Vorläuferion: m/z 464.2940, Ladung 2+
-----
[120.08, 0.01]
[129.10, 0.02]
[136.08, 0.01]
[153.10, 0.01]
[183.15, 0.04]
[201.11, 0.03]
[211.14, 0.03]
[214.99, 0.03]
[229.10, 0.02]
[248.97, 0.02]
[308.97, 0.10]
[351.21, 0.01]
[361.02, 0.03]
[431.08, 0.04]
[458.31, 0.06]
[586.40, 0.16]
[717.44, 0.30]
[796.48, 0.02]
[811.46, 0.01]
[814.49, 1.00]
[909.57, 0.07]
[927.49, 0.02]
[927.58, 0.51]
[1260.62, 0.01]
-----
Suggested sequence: LPMKVRAL (0.75); else LPMKVAIR (0.20)
The fragments do not clearly separate these candidates.
What each peak is (best match):
- a2, 183.15
- PM-CO internal, 201.11
- b2, 211.14
- PM internal, 229.10
- y4, 458.31
- y5, 586.40
- y6, 717.44
- b7, 796.48
- y7, 814.49
- p, 927.58

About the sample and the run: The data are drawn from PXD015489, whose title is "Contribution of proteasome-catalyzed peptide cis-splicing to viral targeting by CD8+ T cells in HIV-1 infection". The sample was prepared from Homo sapiens. Data were acquired on peptides that had not been treated with a protease. The measurements were made on Orbitrap Fusion Lumos.